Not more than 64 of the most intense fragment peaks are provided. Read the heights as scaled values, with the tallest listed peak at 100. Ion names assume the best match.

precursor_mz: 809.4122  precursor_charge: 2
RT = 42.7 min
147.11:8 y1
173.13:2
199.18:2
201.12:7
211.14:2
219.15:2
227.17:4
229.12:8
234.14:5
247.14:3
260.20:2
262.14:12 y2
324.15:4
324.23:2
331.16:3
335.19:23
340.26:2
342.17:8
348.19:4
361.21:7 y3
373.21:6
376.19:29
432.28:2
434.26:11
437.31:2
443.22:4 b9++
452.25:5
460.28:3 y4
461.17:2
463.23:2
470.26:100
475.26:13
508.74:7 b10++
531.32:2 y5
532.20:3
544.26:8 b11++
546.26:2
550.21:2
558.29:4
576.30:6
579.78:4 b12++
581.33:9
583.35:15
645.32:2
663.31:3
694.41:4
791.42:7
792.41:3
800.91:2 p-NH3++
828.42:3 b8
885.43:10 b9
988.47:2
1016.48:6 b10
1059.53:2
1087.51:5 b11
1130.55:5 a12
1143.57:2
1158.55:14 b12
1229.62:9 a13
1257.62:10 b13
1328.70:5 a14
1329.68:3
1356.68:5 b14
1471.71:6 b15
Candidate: RAAQLC(cam)GAGMAAVVDK (prob. 99%)
Modified residues: carbamidomethylation on C6
Calculated mass: 1616.8127 Da
Precursor error: -1.8 ppm
Intensity explained: 29%
Bond coverage: 8 of 15
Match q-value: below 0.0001
From protein: Hexokinase-1 (HK1, P19367)
Protein positions: 829-844

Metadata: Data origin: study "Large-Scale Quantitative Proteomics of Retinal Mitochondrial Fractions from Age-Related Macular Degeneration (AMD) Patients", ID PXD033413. Material from Homo sapiens was analysed. Experimental condition: material: retinal pigment epithelium, organelle-enriched fraction; clinical group: early AMD (Minnesota Grading System stage 2). Cleaved with trypsin. Measured on Orbitrap Fusion Lumos.